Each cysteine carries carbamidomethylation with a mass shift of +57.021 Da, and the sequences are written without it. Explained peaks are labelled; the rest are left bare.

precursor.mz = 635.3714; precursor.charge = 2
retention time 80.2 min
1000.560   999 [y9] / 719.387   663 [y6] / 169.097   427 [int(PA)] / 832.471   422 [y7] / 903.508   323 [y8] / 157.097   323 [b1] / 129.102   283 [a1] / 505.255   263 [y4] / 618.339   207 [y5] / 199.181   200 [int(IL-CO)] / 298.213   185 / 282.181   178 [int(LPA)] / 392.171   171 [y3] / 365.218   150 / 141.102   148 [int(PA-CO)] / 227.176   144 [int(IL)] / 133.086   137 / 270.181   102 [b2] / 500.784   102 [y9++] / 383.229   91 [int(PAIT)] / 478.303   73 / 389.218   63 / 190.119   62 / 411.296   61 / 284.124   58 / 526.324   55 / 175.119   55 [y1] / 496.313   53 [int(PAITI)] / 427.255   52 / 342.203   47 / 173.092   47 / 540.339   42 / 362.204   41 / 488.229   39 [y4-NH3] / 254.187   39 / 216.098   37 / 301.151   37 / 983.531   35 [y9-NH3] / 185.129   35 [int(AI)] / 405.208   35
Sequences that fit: {"[Carbamyl]-LLPAITILGCR": 0.99}
PTMs: carbamylation on the N-terminus | Chemical formula: C56H100N16O15S | Monoisotopic mass: 1268.7275 Da | Error: +0.6 ppm | Intensity explained: 81% | Backbone bonds with an ion: 9 of 10 | Precursor neutral mass: 1268.728 Da | Order not shown by the fragments: G9-C10

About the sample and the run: Taxon: Homo sapiens. Sample conditions: clinical group: histologically normal; time: adult; material: CD4+ T cells; extract: basic reversed-phase peptide fractionation; method: basic reversed-phase fractionation, LTQ Orbitrap Elite; fraction: 04. Protease for the digest: trypsin. Precursor fragmentation: HCD.